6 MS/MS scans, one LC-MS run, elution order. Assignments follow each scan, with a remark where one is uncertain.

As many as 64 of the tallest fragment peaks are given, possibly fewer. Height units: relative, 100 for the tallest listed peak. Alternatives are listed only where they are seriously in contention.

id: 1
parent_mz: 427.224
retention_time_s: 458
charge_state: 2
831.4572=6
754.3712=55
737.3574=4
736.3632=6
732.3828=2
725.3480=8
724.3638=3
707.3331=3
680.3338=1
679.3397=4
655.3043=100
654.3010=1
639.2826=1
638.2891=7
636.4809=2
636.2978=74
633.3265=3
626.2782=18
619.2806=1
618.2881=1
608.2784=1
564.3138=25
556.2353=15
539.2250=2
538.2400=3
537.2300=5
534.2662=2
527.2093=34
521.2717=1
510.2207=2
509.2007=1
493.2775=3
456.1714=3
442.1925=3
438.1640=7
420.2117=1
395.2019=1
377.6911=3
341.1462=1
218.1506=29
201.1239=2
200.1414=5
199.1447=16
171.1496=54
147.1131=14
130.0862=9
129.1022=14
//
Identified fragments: 147.1131 (y1 +K), 218.1506 (y2 +A), 442.1925 (y4 +SD[+21.9819]), 556.2353 (y5 +N), 655.3043 (y6 +V), 754.3712 (y7 +V), 377.6911 (y7++), 199.1447 (b2 +VV), 636.2978 (b6), 707.3331 (b7 +A), 129.1022 (y1-H2O), 130.0862 (y1-NH3), 200.1414 (y2-H2O), 201.1239 (y2-NH3), 736.3632 (y7-H2O), 618.2881 (b6-H2O), 171.1496 (a2), 679.3397 (a7), 438.1640 (int VNSD[+21.9819])
Putative peptide: VVVNSDAK and a sodium ion in place of a proton (+21.982 Da), position not fixed by the fragments
Probability correct: 0.90
Neutral mass: 852.433 Da

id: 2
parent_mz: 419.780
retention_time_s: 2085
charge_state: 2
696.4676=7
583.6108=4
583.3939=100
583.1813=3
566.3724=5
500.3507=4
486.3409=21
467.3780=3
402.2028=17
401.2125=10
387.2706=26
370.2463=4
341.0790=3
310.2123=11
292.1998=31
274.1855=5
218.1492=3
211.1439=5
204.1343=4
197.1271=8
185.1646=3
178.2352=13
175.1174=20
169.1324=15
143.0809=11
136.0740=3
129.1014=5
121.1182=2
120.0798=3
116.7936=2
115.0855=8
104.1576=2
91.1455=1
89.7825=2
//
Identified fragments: 175.1174 (y1 +R), 274.1855 (y2 +V), 387.2706 (y3 +L), 486.3409 (y4 +V), 583.3939 (y5 +P), 292.1998 (y5++), 696.4676 (y6 +L), 143.0809 (b2 +AA), 370.2463 (y3-NH3), 566.3724 (y5-NH3), 115.0855 (a2), 169.1324 (int PV-CO), 197.1271 (int PV), 211.1439 (int LP), 310.2123 (int LPV)
Putative peptide: AALPVLVR
Probability correct: 0.99
Protein: Uncharacterized protein (I4F81_001572, A0ACC3BMY2)
Neutral mass: 837.545 Da
Order not shown by the fragments: none

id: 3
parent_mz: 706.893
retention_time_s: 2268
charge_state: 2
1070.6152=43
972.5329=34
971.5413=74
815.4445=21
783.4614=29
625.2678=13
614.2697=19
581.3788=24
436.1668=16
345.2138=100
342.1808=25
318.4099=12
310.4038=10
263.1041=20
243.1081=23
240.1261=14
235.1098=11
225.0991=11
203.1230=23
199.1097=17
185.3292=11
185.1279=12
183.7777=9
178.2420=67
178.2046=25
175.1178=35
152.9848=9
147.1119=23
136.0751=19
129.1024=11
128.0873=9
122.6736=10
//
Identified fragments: 175.1178 (y1 +R), 581.3788 (y5), 783.4614 (y7 +TT), 971.5413 (y9 +GM), 1070.6152 (y10 +V), 243.1081 (b2 +QN), 342.1808 (b3 +V), 225.0991 (b2-H2O)
Putative peptide: QNVVGMTTPPVLR at M+1
Probability correct: 0.99
Protein: Uncharacterized protein (I4F81_005175, A0ACC3BXH8)
Neutral mass: 1411.771 Da (M+1 peak)
Order not shown by the fragments: Q1-N2, G5-M6, P9-L12

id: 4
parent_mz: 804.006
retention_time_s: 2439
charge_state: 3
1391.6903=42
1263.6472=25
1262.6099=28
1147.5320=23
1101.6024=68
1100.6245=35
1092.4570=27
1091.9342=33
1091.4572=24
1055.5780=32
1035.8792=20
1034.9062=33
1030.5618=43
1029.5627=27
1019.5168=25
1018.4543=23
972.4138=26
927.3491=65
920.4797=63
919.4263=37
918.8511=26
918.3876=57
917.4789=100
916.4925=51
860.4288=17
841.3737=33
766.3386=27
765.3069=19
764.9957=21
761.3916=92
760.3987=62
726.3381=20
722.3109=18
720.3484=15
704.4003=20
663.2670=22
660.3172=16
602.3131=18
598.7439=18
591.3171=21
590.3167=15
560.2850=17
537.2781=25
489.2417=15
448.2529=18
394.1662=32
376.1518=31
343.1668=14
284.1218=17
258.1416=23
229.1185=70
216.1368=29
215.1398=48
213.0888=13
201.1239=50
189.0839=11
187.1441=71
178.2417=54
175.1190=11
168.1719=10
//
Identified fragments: 726.3381 (y6), 841.3737 (y7 +D), 972.4138 (y8 +M), 927.3491 (y15++), 1034.9062 (y17++ +SK), 1091.4572 (y18++ +L), 229.1185 (b2 +VE), 598.7439 (b10++), 663.2670 (b11++ +E), 258.1416 (y2-H2O), 918.8511 (y15-NH3++), 201.1239 (a2)
Putative peptide: VELSKPEEMDELMDSEAYEK and a calcium ion in place of two protons (+37.947 Da), position not fixed by the fragments
Probability correct: 0.40
Neutral mass: 2408.996 Da

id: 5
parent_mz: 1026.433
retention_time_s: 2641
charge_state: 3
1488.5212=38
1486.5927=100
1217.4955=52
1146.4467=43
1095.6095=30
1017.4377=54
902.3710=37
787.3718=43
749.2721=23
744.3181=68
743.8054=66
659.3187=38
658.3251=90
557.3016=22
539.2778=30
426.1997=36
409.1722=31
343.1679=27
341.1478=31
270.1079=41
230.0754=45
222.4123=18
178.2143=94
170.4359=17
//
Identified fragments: 658.3251 (y6), 787.3718 (y7 +E), 902.3710 (y8 +D), 1146.4467 (y10 +ED), 1217.4955 (y11 +A), 1486.5927 (y14 +PGD), 743.8054 (y14++), 230.0754 (b2 +DN), 343.1679 (b3 +L), 557.3016 (b5 +TL), 426.1997 (b4-H2O), 539.2778 (b5-H2O), 270.1079 (int PGD), 341.1478 (int DAPG)
Putative peptide: DNLTLWSSSDADVDAPGDAEDDEPREGAE at M+1
Probability correct: 0.90
Protein: Uncharacterized protein (I4F81_000676, A0ACC3BJH8)
Neutral mass: 3076.277 Da (M+1 peak)
Order not shown by the fragments: D1-N2, T4-L5, W6-A15, P16-D18, E20-D21, P24-E29

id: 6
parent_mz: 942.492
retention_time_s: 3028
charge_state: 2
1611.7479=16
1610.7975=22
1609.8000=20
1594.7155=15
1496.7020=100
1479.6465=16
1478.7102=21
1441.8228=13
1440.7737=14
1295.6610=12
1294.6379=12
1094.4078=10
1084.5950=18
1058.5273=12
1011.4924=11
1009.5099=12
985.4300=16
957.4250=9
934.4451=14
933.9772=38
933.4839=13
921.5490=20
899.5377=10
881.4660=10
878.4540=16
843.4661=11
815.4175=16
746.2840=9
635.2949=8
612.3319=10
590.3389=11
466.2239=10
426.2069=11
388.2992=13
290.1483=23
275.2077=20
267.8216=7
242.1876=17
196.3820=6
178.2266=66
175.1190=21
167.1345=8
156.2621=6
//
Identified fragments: 275.2077 (y2 +KK), 388.2992 (y3 +L), 612.3319 (y5 +SD[+21.9819]), 921.5490 (y8 +PLV), 1084.5950 (y9 +Y), 1440.7737 (y13), 1496.7020 (b15), 1609.8000 (b16 +L), 426.2069 (b5-H2O), 1478.7102 (b15-H2O), 933.4839 (precursor-H2O++), 933.9772 (precursor-NH3++), 1610.7975 (b16 iso1)
Putative peptide: ESGGLGDLAYPLVSDLKK with a sodium ion in place of a proton (+21.982 Da); the site is not settled
Probability correct: 0.40
Neutral mass: 1882.969 Da

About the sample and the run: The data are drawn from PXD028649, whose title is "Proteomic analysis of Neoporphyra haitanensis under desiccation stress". The sample is from Pyropia haitanensis. The study asks how the intertidal red alga Neoporphyra haitanensis responds at the protein level to desiccation and rehydration cycling. Thalli were air-dried to set relative water contents and then rehydrated. These runs compare fully hydrated thalli with thalli dried to 5% relative water content, using label-free proteomics. The sample: material: thalli; treatment: desiccation to 5% relative water content. Proteolytic enzyme: trypsin. MS/MS on Orbitrap Fusion Lumos, fragmentation by HCD.